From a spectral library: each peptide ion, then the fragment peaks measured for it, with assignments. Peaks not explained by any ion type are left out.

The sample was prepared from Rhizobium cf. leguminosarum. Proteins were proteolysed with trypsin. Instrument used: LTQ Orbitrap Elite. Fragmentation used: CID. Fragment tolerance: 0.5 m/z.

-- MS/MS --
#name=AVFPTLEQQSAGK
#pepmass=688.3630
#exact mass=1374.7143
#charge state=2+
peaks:
603.33, 999 "y11++"
529.73, 938 "y10++"
1058.55, 582 "y10"
1059.53, 236 "y10 iso1"
747.33, 155 "y7"
318.02, 91 "b3"
629.33, 84 "b6"
1205.69, 73 "y11"
618.20, 59 "y6"
860.40, 59 "y8"
679.29, 50 "precursor-H2O++"
520.73, 47 "y10-H2O++"
1206.65, 47 "y11 iso1"
594.33, 43 "y11-H2O++"
748.35, 43 "y7 iso1"
961.43, 41 "y9"
P(correct): 0.99

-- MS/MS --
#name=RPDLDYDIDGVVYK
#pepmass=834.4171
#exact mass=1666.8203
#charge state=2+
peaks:
1103.52, 999 "b9"
1358.58, 737 "b12"
565.21, 731 "y5"
1259.56, 622 "b11"
1104.47, 510 "b9 iso1"
825.43, 490 "precursor-H2O++"
875.33, 490 "b7"
597.19, 452 "b5"
793.37, 443 "y7"
1359.70, 412 "b12 iso1"
1299.55, 393 "y11"
1071.53, 336 "y9"
1260.61, 312 "b11 iso1"
1160.46, 278 "b10"
1414.57, 225 "y12"
309.99, 219 "y2"
876.30, 218 "b7 iso1"
1072.45, 216 "y9 iso1"
630.18, 208 "b11++"
1522.72, 201 "b13 iso1"
368.98, 200 "b3"
1521.70, 195 "b13"
409.08, 193 "y3"
1300.71, 176 "y11 iso1"
1161.45, 176 "b10 iso1"
794.42, 172 "y7 iso1"
680.21, 152 "y6"
566.19, 151 "y5 iso1"
1397.57, 146 "y12-NH3"
1415.65, 121 "y12 iso1"
988.41, 120 "b8"
P(correct): 0.99

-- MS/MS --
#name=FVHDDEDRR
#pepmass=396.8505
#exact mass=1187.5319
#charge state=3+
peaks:
471.71, 999 "y7++"
314.73, 422 "y7+++"
218.98, 225 "a2"
223.42, 136 "y3++"
287.99, 93 "y4++"
246.98, 77 "b2"
521.24, 71 "y8++"
403.09, 65 "y6++"
345.53, 64 "y5++"
165.91, 58 "y2++"
743.19, 50 "b6"
462.60, 43 "y7-H2O++"
384.11, 43 "b3"
614.11, 39 "b5"
331.08, 38 "y2"
298.70, 37 "b5-H2O++"
858.29, 19 "b7"
174.97, 15 "y1"
499.18, 15 "b4"
744.33, 12 "b6 iso1"
P(correct): 0.99

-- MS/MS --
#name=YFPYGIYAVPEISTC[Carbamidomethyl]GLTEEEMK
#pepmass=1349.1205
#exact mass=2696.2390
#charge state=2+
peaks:
1623.57, 999 "y14"
1624.57, 729 "y14 iso1"
1074.38, 252 "b9"
1194.39, 137 "y21++"
1075.38, 136 "b9 iso1"
1722.78, 98 "y15"
1956.82, 93 "y17"
1793.65, 93 "y16"
1723.65, 91 "y15 iso1"
975.29, 83 "b8"
1957.74, 75 "y17 iso1"
764.20, 73 "y13++"
1284.42, 65 "y11"
1285.40, 61 "y11 iso1"
1794.62, 44 "y16 iso1"
1414.54, 39 "b12 iso1"
1413.60, 38 "b12"
741.17, 36 "b6"
976.34, 31 "b8 iso1"
1056.29, 29 "b9-H2O"
1197.42, 29 "y10"
1397.56, 27 "y12"
766.11, 26 "y6"
1046.35, 26 "a9"
665.03, 25 "y5"
904.35, 21 "b7"
P(correct): 0.99

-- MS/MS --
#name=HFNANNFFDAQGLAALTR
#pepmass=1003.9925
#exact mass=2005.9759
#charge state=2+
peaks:
900.43, 999 "y9"
1107.37, 721 "b9"
1723.81, 680 "y16 iso1"
1722.87, 570 "y16"
1608.73, 544 "y15"
1015.46, 455 "y10"
901.44, 423 "y9 iso1"
1162.56, 421 "y11"
1309.64, 394 "y12"
1108.36, 384 "b9 iso1"
701.28, 361 "y7"
994.94, 333 "precursor-H2O++"
1163.60, 284 "y11 iso1"
1537.70, 275 "y14"
1538.67, 274 "y14 iso1"
1016.42, 259 "y10 iso1"
992.25, 250 "b8"
845.28, 249 "b7"
1609.73, 244 "y15 iso1"
1310.51, 206 "y12 iso1"
531.32, 202 "y5"
829.42, 198 "y8"
1476.64, 197 "b13"
P(correct): 0.99

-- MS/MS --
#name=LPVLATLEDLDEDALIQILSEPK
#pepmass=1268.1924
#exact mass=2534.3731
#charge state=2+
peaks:
1470.65, 999 "y13"
814.33, 852 "y7"
1471.64, 818 "y13 iso1"
1698.83, 666 "y15"
1180.52, 642 "b11"
927.44, 606 "y8"
1827.82, 580 "y16"
1722.88, 553 "b16 iso1"
1699.88, 520 "y15 iso1"
1226.63, 514 "y11"
1583.80, 440 "y14"
1828.84, 440 "y16 iso1"
1721.90, 422 "b16"
1227.63, 421 "y11 iso1"
1355.64, 417 "y12"
573.25, 383 "y5"
1356.61, 376 "y12 iso1"
1495.64, 362 "b14"
1584.84, 352 "y14 iso1"
952.54, 332 "b9"
1941.99, 322 "y17 iso1"
1111.54, 315 "y10"
1609.64, 307 "b15 iso1"
1608.72, 304 "b15"
1181.36, 300 "b11 iso1"
1963.94, 298 "b18 iso1"
1962.94, 297 "b18"
815.38, 274 "y7 iso1"
928.35, 274 "y8 iso1"
1040.62, 271 "y9"
1850.82, 262 "b17 iso1"
1424.54, 258 "b13"
1112.51, 254 "y10 iso1"
1940.92, 242 "y17"
797.27, 232 "y7-NH3"
686.20, 228 "y6"
1849.83, 206 "b17"
P(correct): 0.99